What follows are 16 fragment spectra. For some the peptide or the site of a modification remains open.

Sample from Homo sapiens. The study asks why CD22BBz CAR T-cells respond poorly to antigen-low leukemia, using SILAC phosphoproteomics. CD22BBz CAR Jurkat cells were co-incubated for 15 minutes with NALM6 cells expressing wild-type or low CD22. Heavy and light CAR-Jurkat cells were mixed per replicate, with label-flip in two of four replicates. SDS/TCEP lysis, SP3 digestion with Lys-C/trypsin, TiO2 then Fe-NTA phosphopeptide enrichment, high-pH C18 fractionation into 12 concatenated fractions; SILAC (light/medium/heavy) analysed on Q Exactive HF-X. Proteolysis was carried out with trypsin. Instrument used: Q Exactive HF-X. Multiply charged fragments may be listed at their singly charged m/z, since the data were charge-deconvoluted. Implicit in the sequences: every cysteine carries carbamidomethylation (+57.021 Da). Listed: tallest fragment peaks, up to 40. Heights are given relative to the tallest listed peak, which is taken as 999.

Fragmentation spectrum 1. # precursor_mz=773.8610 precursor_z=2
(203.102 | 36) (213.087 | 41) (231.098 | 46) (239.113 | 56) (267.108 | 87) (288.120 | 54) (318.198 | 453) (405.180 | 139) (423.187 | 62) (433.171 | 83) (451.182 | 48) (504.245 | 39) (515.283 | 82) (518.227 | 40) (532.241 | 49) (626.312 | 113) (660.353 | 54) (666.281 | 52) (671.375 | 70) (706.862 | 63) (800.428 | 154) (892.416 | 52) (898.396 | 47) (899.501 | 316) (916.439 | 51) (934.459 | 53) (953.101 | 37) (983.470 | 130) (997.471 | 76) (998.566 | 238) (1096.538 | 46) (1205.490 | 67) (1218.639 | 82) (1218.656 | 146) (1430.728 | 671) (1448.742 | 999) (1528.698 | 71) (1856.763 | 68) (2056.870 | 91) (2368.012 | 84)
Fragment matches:
m/z 898.396: y7
m/z 997.471: y8
m/z 1096.538: y9
m/z 231.098: b2
m/z 288.120: b3
m/z 451.182: b4
m/z 934.459: b8
m/z 515.283: y5-H3PO4
m/z 671.375: y6-H3PO4
m/z 800.428: y7-H3PO4
m/z 899.501: y8-H3PO4
m/z 998.566: y9-H3PO4
m/z 1218.656: y11-H3PO4
m/z 660.353: y12-H3PO4++
m/z 213.087: b2-H2O
m/z 433.171: b4-H2O
m/z 532.241: b5-H2O
m/z 916.439: b8-H2O
m/z 203.102: a2
m/z 423.187: a4
Proposed peptide: ETGYVVERPSTT[Phospho]K, probability 60%; or ETGYVVERPS[Phospho]TTK, probability 25%; or ETGYVVERPST[Phospho]TK, probability 15%
The site of the modification is ambiguous.

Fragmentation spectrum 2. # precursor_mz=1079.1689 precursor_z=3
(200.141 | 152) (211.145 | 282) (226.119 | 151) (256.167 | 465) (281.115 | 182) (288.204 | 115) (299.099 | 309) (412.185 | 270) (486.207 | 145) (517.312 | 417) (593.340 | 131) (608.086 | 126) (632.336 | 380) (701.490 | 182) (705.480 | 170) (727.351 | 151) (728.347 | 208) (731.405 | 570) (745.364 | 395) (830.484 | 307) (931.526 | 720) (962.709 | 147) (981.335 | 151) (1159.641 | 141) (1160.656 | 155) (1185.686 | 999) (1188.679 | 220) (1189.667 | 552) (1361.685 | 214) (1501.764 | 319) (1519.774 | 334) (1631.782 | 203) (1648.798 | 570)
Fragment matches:
m/z 288.204: y2
m/z 517.312: y5
m/z 632.336: y6
m/z 731.405: y7
m/z 830.484: y8
m/z 931.526: y9
m/z 1159.641: y11
m/z 1361.685: y13
m/z 1519.774: y15
m/z 1648.798: y16
m/z 1501.764: y15-H2O
m/z 1631.782: y16-NH3
m/z 299.099: b3-H3PO4
m/z 412.185: b4-H3PO4
m/z 745.364: b7-H3PO4
Proposed peptide: NDS[Phospho]LYGISNIDTTIEGTSDDLTVVDAASLR, probability 50%; or NDSLYGIS[Phospho]NIDTTIEGTSDDLTVVDAASLR, probability 20%; or NDSLYGISNIDT[Phospho]TIEGTSDDLTVVDAASLR, probability 10%; or NDSLY[Phospho]GISNIDTTIEGTSDDLTVVDAASLR, probability 5%
The site of the modification is ambiguous.

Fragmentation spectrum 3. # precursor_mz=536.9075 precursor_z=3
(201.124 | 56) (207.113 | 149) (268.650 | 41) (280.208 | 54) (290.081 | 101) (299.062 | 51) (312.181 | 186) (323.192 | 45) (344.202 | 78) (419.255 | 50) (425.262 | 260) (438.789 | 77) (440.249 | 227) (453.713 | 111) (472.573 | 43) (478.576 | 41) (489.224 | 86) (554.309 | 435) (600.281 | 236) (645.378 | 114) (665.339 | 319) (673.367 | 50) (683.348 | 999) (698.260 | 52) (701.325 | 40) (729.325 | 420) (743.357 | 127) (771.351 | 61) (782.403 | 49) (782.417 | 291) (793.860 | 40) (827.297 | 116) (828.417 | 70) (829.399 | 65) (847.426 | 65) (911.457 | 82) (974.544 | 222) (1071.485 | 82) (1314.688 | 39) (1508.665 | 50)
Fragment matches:
m/z 312.181: y2
m/z 425.262: y3
m/z 554.309: y4
m/z 683.348: y5
m/z 782.417: y6
m/z 911.457: y7
m/z 1071.485: y8
m/z 698.260: b5
m/z 827.297: b6
m/z 268.650: y4-H2O++
m/z 665.339: y5-H2O
m/z 440.249: b4-H3PO4
m/z 600.281: b5-H3PO4
m/z 729.325: b6-H3PO4
m/z 290.081: int(EC)
Proposed peptide: KS[Phospho]LECEVEELHR, probability 99%
Calculated monoisotopic mass: 1607.7015 Da
Mass error: -0.5 ppm
Cleavages seen: 7 of 11
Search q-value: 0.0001

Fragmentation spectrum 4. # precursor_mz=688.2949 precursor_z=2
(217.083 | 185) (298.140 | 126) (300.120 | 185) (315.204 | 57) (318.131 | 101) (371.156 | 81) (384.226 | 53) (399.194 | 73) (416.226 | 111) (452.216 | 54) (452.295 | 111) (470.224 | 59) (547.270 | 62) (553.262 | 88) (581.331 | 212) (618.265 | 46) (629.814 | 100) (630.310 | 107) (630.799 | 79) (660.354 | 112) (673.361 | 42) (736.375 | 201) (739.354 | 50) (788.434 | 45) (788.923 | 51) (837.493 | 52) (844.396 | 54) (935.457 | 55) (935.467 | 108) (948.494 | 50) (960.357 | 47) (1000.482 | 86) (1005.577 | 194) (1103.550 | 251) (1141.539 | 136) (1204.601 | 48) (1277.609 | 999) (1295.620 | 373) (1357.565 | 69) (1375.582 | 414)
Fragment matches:
m/z 416.226: y4
m/z 547.270: y5
m/z 660.354: y6
m/z 960.357: b7
m/z 399.194: y4-NH3
m/z 844.396: y8-H3PO4
m/z 1000.482: y9-H3PO4
m/z 618.265: b5-H3PO4
m/z 1375.582: precursor
Proposed peptide: YNRS[Phospho]DIMPSGR, probability 90%
Calculated monoisotopic mass: 1374.5751 Da
Mass error: +0.1 ppm
Cleavages seen: 3 of 10

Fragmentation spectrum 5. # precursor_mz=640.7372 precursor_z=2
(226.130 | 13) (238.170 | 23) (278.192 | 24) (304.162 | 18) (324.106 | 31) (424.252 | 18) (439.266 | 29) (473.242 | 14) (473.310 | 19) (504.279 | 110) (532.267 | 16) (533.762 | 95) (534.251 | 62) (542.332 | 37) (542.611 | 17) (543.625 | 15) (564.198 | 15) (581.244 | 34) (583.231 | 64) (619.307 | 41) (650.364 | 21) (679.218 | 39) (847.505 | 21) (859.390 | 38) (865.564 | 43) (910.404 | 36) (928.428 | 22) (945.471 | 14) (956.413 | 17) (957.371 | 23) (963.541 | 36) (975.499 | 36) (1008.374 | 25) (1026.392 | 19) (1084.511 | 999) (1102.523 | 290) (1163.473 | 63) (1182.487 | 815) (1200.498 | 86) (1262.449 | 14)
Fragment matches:
m/z 304.162: y2
m/z 504.279: y4
m/z 619.307: y5
m/z 957.371: y8
m/z 324.106: b2
m/z 859.390: y8-H3PO4
m/z 1026.392: y9-H3PO4
m/z 226.130: b2-H3PO4
m/z 564.198: b5-H3PO4
m/z 679.218: b6-H3PO4
m/z 1008.374: b9-H3PO4
Proposed peptide: RS[Phospho]GNS[Phospho]DSIER, probability 90%
Calculated monoisotopic mass: 1279.4595 Da
Mass error: +0.3 ppm
Cleavages seen: 4 of 9
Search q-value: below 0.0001

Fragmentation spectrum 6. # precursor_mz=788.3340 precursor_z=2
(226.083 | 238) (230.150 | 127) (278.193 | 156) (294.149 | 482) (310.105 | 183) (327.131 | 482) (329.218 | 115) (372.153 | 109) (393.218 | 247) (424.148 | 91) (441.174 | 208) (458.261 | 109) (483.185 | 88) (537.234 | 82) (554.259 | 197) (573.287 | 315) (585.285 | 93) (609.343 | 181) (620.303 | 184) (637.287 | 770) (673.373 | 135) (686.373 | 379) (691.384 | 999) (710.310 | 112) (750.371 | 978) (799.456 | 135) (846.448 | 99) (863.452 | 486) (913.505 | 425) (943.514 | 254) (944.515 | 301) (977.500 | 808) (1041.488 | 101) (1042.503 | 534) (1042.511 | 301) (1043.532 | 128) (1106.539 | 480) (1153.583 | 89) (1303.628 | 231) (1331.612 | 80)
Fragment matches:
m/z 294.149: y2
m/z 393.218: y3
m/z 637.287: y5
m/z 750.371: y6
m/z 863.452: y7
m/z 977.500: y8
m/z 1106.539: y9
m/z 230.150: y2-CH4SO
m/z 329.218: y3-CH4SO
m/z 458.261: y4-CH4SO
m/z 573.287: y5-CH4SO
m/z 686.373: y6-CH4SO
m/z 799.456: y7-CH4SO
m/z 913.505: y8-CH4SO
m/z 1303.628: y11-H3PO4
m/z 372.153: b4-H3PO4
Proposed peptide: SSS[Phospho]QENLLDEVM[Oxidation]K, probability 55%; or SS[Phospho]SQENLLDEVM[Oxidation]K, probability 30%; or S[Phospho]SSQENLLDEVM[Oxidation]K, probability 15%
The site of the modification is ambiguous.

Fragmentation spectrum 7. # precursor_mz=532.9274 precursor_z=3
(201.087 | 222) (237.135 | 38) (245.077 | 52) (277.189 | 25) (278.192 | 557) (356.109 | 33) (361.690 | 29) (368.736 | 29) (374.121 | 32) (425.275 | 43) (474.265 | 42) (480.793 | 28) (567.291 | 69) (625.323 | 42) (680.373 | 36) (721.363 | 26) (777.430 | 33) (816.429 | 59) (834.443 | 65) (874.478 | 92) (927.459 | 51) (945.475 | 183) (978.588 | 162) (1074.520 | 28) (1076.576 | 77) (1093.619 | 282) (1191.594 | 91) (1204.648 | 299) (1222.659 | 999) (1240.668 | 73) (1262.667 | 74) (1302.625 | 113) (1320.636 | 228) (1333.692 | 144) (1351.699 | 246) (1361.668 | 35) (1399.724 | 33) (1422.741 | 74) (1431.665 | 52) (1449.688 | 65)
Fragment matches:
m/z 567.291: y5
m/z 680.373: y6
m/z 777.430: y7
m/z 874.478: y8
m/z 237.135: b2
m/z 1262.667: y11-H3PO4
m/z 1399.724: y12-H3PO4
m/z 625.323: b5-H3PO4
m/z 361.690: b6-H3PO4++
Proposed peptide: VHYRS[Phospho]PPLATGYR, probability 90%
Calculated monoisotopic mass: 1595.7610 Da
Mass error: -0.4 ppm
Cleavages seen: 5 of 12

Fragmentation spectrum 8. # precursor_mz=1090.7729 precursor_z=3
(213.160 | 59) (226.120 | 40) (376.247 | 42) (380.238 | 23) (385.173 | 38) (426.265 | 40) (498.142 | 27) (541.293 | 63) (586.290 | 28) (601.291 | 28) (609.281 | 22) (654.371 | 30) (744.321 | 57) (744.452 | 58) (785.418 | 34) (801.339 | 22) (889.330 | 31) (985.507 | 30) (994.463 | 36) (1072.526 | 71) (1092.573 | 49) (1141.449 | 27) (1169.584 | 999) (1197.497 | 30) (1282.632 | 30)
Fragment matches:
m/z 744.452: y6
Proposed peptide: T[Phospho]DEVPAGGSRS[Phospho]EAEDEDDEDYVPYVPLR, probability 15%; or T[Phospho]DEVPAGGS[Phospho]RSEAEDEDDEDYVPYVPLR, probability 15%; or TDEVPAGGSRS[Phospho]EAEDEDDEDY[Phospho]VPYVPLR, probability 10%; or TDEVPAGGS[Phospho]RSEAEDEDDEDY[Phospho]VPYVPLR, probability 10%
The site of the modification is ambiguous.

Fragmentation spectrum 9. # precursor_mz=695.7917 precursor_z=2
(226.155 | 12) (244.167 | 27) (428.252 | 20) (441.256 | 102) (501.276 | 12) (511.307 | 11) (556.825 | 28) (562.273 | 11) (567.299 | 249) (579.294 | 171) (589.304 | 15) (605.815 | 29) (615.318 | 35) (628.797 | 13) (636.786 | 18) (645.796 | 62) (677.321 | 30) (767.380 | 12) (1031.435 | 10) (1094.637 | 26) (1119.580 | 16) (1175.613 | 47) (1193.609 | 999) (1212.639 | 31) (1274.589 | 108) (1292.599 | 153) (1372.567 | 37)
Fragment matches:
m/z 244.167: y2
m/z 428.252: y4
m/z 501.276: b4
m/z 226.155: y2-H2O
Proposed peptide: ESRKS[Phospho]QS[Phospho]PSPK, probability 70%; or ES[Phospho]RKSQS[Phospho]PSPK, probability 5%; or ESRKS[Phospho]QSPS[Phospho]PK, probability 5%
The site of the modification is ambiguous.

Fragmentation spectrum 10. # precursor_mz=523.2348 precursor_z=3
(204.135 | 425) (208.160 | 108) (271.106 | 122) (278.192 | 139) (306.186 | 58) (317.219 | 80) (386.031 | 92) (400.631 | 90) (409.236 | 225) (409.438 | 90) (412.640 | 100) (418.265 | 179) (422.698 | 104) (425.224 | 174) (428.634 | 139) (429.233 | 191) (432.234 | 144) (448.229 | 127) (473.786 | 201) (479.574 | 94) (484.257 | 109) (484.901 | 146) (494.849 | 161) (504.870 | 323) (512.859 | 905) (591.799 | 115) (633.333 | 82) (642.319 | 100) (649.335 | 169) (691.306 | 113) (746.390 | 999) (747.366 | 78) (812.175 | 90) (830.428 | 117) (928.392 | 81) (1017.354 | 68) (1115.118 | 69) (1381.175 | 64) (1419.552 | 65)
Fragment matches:
m/z 204.135: y2
m/z 317.219: y3
m/z 418.265: y4
m/z 691.306: y12++
m/z 830.428: y8-H3PO4
m/z 484.257: y9-H3PO4++
m/z 591.799: y11-H3PO4++
m/z 642.319: y12-H3PO4++
Proposed peptide: WTSQHSNT[Phospho]QTLGK, probability 55%; or WTSQHS[Phospho]NTQTLGK, probability 40%
The site of the modification is ambiguous.

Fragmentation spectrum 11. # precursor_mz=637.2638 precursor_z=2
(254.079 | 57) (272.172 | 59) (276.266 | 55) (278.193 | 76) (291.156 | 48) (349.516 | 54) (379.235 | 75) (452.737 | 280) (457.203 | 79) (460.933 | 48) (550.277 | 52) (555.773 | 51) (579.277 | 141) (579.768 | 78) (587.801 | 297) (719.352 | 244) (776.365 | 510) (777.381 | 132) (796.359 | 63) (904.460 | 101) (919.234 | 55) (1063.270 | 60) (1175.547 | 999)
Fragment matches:
m/z 719.352: y6
m/z 776.365: y7
m/z 904.460: y8
m/z 452.737: y8++
m/z 457.203: b5-H3PO4
Proposed peptide: S[Phospho]SDKGPSWSSR, probability 55%; or SS[Phospho]DKGPSWSSR, probability 35%
The site of the modification is ambiguous.

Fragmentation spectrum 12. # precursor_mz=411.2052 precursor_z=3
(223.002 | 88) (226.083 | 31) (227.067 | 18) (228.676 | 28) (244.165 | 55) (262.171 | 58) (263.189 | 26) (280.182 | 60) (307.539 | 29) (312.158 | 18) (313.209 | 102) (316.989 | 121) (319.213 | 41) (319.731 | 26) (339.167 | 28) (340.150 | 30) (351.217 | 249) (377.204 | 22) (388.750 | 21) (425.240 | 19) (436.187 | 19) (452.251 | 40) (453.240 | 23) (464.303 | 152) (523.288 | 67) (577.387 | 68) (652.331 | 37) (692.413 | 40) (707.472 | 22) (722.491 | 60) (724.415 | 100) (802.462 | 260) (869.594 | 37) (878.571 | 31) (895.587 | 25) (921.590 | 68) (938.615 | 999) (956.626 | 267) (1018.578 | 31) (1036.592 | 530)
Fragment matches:
m/z 244.165: y2
m/z 312.158: b5++
m/z 377.204: b3-H2O
m/z 436.187: b7-H2O++
Proposed peptide: HRTPMVS[Phospho]VPK, probability 55%

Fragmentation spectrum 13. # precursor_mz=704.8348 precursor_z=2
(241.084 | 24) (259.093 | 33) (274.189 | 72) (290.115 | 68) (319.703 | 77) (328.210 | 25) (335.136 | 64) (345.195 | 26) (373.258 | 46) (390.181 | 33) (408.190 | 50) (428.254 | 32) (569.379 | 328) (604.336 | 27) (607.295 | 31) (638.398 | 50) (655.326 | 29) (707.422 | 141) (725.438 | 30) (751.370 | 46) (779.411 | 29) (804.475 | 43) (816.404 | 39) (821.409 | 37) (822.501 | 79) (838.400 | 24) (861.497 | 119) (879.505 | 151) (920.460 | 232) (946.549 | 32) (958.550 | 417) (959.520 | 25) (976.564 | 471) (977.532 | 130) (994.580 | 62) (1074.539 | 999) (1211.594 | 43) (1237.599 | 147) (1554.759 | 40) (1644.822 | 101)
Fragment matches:
m/z 274.189: y2
m/z 373.258: y3
m/z 569.379: y5
m/z 920.460: y8
m/z 1074.539: y10
m/z 1237.599: y11
m/z 335.136: b3
m/z 638.398: y6-H3PO4
m/z 319.703: y6-H3PO4++
m/z 725.438: y7-H3PO4
m/z 879.505: y9-H3PO4
m/z 976.564: y10-H3PO4
Proposed peptide: GNYPGPSS[Phospho]PVVVR, probability 98%
Calculated monoisotopic mass: 1407.6548 Da
Mass error: +0.2 ppm
Cleavages seen: 6 of 12
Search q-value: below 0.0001

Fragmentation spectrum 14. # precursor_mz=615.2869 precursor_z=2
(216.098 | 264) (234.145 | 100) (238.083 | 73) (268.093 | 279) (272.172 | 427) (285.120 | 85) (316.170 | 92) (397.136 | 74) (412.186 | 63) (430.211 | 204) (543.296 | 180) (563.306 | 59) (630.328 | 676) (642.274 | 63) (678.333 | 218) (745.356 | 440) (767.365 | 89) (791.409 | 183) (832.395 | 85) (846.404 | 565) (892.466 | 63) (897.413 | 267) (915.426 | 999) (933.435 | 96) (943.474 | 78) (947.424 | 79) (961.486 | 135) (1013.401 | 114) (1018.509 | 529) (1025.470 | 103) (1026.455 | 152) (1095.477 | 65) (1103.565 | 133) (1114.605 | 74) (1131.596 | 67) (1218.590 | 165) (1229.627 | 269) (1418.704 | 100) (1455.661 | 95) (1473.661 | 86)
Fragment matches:
m/z 234.145: y2
m/z 563.306: y5
m/z 678.333: y6
m/z 892.466: y8
m/z 961.486: y9-H3PO4
m/z 1018.509: y10-H3PO4
Proposed peptide: IGS[Phospho]TIDDTISK, probability 95%
Calculated monoisotopic mass: 1228.5588 Da
Mass error: +0.4 ppm
Cleavages seen: 4 of 10
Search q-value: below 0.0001

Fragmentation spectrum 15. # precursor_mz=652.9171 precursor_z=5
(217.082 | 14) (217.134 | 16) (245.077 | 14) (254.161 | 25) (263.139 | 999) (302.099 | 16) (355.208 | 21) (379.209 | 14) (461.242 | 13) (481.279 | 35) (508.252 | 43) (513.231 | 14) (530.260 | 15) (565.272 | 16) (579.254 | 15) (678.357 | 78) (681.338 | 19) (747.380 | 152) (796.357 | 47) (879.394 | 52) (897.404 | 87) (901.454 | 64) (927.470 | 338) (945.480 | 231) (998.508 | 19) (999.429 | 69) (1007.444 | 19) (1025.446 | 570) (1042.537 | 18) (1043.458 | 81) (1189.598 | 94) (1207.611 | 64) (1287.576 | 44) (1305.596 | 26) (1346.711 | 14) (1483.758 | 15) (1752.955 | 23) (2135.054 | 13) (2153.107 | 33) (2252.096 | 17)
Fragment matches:
m/z 579.254: y5
m/z 254.161: b2
m/z 355.208: b3
m/z 796.357: b7
m/z 897.404: b8
m/z 481.279: y5-H3PO4
m/z 1346.711: y13-H3PO4
m/z 1483.758: y14-H3PO4
m/z 2153.107: y21-H3PO4
m/z 879.394: b8-H2O
Proposed peptide: RPTPNDDTLDEGVGLVHSNIATEHIPS[Phospho]PAK, probability 90%
Calculated monoisotopic mass: 3259.5510 Da
Mass error: -0.6 ppm
Cleavages seen: 5 of 29
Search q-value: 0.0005

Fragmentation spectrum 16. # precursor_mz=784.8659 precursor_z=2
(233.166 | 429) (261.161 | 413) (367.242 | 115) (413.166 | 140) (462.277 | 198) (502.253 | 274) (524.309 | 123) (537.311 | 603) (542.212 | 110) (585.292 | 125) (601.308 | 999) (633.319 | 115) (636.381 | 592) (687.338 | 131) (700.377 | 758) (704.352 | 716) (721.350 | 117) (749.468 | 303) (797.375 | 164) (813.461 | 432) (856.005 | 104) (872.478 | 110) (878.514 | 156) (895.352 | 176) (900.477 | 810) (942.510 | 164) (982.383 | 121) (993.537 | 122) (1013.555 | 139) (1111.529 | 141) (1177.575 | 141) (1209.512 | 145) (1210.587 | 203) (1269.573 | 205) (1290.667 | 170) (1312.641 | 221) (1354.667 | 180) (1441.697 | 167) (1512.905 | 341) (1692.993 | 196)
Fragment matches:
m/z 502.253: y4
m/z 895.352: y7
m/z 982.383: y8
m/z 1209.512: y11
m/z 261.161: b2
m/z 585.292: y5-H3PO4
m/z 797.375: y7-H3PO4
m/z 1111.529: y11-H3PO4
m/z 233.166: a2
Proposed peptide: IFVGGLSPDT[Phospho]PEEK, probability 90%
Calculated monoisotopic mass: 1567.7171 Da
Mass error: +0.1 ppm
Cleavages seen: 5 of 13
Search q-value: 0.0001